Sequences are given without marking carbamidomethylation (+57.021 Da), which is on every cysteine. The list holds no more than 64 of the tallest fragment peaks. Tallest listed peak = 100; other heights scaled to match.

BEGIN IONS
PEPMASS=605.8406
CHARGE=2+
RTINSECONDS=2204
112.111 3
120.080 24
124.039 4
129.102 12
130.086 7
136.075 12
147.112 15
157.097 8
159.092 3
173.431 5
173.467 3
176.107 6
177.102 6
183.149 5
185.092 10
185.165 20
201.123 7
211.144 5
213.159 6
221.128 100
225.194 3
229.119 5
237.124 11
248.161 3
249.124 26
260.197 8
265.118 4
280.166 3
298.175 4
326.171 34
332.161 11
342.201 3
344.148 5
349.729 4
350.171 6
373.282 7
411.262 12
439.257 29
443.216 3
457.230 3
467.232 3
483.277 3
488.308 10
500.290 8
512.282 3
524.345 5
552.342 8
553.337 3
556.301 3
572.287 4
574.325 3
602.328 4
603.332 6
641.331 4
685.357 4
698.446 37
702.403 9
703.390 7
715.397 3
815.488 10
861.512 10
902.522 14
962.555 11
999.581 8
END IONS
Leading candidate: TFTYPLDLIK
Estimated probability: 99%
Competing matches: -
Molecular formula: C59H91N11O16
Intensity explained: 66%
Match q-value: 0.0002
Observed mass: 1209.667 Da
Fragment assignments: 147.112 [y1] | 260.197 [y2] | 373.282 [y3] | 488.308 [y4] | 698.446 [y6] | 349.729 [y6++] | 861.512 [y7] | 962.555 [y8] | 249.124 [b2] | 350.171 [b3] | 129.102 [y1-H2O] | 130.086 [y1-NH3] | 332.161 [b3-H2O] | 221.128 [a2] | 183.149 [int(PL-CO)] | 201.123 [int(LD-CO)] | 211.144 [int(PL)] | 229.119 [int(LD)] | 237.124 [int(TY-CO)] | 265.118 [int(TY)] | 326.171 [int(PLD)] | 342.201 [int(LDL)] | 439.257 [int(PLDL)] | 552.342 [int(PLDLI)] | 120.080 [imm F] | 136.075 [imm Y]

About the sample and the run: The sample under study is from Mus musculus. Conditions of this sample: material: cerebral cortex; treatment: naive (no nerve injury); fraction: 5. The protease used was trypsin. These are HCD spectra acquired on Orbitrap Fusion.